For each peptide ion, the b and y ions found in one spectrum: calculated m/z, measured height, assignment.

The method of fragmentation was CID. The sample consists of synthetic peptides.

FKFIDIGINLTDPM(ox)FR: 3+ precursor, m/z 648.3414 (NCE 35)
276.17; 800 b2
283.64; 1300 y4++
322.19; 300 y2
341.15; 500 y5++
382.72; 100 b6++
391.68; 500 y6++
423.24; 400 b3
448.22; 700 y7++
467.77; 600 b8++
469.22; 200 y3
505.24; 1899 y8++
524.79; 2400 b9++
536.32; 1200 b4
561.78; 300 y9++
566.28; 7002 y4
581.34; 5298 b10++
590.29; 1000 y10++
631.86; 1801 b11++
681.30; 7300 y5
689.37; 6001 b12++
704.35; 900 y12++
764.43; 1801 b6
782.35; 10000 y6
811.42; 200 b14++
821.46; 1200 b7
834.43; 800 y14++
895.43; 1300 y7
934.54; 2500 b8
1009.48; 1400 y8
1048.58; 2500 b9
1161.67; 500 b10
1262.71; 100 b11
1377.74; 300 b12

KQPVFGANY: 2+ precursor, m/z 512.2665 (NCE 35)
182.08; 2300 y1
227.14; 200 b4++
257.16; 2100 b2
296.12; 4600 y2
354.21; 200 b3
364.71; 500 b7++
367.16; 400 y3
421.73; 3601 b8++
424.18; 3301 y4
453.28; 10000 b4
571.25; 9399 y5
600.35; 5200 b5
657.37; 800 b6
670.32; 400 y6
728.41; 6802 b7
767.37; 8599 y7
842.45; 6201 b8
895.43; 100 y8

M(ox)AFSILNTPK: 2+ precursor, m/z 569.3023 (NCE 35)
219.08; 3333 b2
244.17; 1515 y2
343.22; 202 y6++
345.21; 1414 y3
366.15; 5859 b3
453.18; 1010 b4
459.26; 2222 y4
460.27; 707 y8++
495.78; 202 y9++
572.34; 303 y5
679.35; 909 b6
685.42; 2930 y6
772.46; 10000 y7
793.39; 404 b7
894.44; 707 b8
919.52; 7373 y8
990.56; 606 y9
991.49; 404 b9

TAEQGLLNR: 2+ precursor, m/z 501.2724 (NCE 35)
173.09; 2766 b2
175.12; 2340 y1
258.17; 1915 y4++
286.68; 425 y5++
289.16; 4893 y2
302.13; 2128 b3
350.71; 851 y6++
402.25; 9360 y3
415.23; 6382 y7++
430.19; 3298 b4
450.75; 1702 y8++
487.21; 2340 b5
515.33; 1915 y4
572.35; 10000 y5
600.30; 2021 b6
700.41; 6489 y6
713.38; 1809 b7
827.43; 745 b8
829.45; 5532 y7
900.49; 213 y8

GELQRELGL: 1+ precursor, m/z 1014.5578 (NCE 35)
584.32; 1500 b5
587.35; 400 y5
713.36; 900 b6
715.41; 900 y6
826.44; 600 b7
828.49; 10000 y7
883.46; 1400 b8